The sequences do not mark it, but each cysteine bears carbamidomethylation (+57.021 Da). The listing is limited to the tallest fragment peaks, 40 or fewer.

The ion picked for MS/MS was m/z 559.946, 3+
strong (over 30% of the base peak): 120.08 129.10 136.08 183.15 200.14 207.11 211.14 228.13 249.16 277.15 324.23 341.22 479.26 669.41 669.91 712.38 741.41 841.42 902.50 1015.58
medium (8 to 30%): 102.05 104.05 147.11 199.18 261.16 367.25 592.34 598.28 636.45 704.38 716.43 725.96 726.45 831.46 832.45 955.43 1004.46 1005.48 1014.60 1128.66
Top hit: APTAQEIEDMLFANK
How sure: good, 90%
Modifications: none
Protein match: Bifunctional purine biosynthesis protein PurH (purH, A0A139KVE4)
Taxon: Bacteroides intestinalis
Precursor neutral mass: 1676.816 Da
Residues whose order the peaks leave open: A1-E6, I7-D9, F12-A13
Peaks accounted for:
  102.05 immonium E
  104.05 immonium M
  120.08 immonium F
  129.10 y1-H2O
  147.11 y1
  261.16 y2
  479.26 y4
  592.34 y5
  598.28 b6
  955.43 b9

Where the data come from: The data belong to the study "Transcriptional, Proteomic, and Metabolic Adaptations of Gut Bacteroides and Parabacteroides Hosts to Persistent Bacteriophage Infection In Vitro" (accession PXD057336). enzyme=trypsin. Instrument = Orbitrap Exploris 480; fragmentation = HCD.